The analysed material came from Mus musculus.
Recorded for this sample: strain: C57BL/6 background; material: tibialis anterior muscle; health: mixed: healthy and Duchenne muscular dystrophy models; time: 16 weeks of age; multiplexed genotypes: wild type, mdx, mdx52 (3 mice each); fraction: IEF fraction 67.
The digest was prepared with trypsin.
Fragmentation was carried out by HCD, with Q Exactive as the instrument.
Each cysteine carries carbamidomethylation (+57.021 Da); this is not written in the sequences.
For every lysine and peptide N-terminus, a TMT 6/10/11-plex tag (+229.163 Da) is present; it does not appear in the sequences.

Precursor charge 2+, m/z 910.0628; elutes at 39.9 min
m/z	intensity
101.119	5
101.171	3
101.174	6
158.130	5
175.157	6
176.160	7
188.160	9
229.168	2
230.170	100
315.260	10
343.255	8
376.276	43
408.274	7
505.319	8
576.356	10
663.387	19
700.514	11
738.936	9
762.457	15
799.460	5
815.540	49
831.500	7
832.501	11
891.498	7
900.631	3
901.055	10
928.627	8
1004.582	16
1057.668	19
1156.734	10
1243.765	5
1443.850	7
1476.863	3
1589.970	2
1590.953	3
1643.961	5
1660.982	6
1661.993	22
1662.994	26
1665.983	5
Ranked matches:
  LKDLEVSAEK (0.99)
Mods: only the fixed ones
Elemental formula: C73[13C]12H146N15[15N]3O24
Precursor mass error: +2.2 ppm
Cleavages seen: 9 of 9
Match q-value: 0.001
Protein: BAG family molecular chaperone regulator 1 (Bag1, Q60739)
Observed mass: 1818.111 Da
Assignments: intact tag at 230.17, b3 at 815.54, y1 at 376.28, b5 at 1057.67, y4 at 663.39, y7 at 1004.58, y5 at 762.46, b2 at 700.51, b6 at 1156.73, y3 at 576.36, precursor-H2O²⁺ at 901.06, a1 at 315.26, y9²⁺ at 738.94, b4 at 928.63, b1 at 343.26, y2 at 505.32, b9 at 1443.85, y6 at 891.50, b7 at 1243.77, y9 at 1476.86, a4 at 900.63